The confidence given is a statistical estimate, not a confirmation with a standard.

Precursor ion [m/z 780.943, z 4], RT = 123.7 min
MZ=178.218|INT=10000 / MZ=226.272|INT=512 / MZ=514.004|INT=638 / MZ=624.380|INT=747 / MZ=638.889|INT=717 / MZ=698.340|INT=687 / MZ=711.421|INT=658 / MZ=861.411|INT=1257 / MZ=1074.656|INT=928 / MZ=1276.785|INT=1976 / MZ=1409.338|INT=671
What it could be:
1. NPSGLTQYIPVLVDSFLPLLK[+114.0429]SPLAAPR | 60%
Precursor neutral mass: 3119.743 Da
Annotated peaks:
624.38: y6
638.89: y11^2+
698.34: b7
711.42: y7
861.41: b8
1276.79: y11

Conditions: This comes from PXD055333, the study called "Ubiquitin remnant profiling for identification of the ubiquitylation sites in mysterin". The sample is from Homo sapiens. Peptides were produced with trypsin as the protease. Spectra from Orbitrap Fusion Lumos, fragmentation method HCD.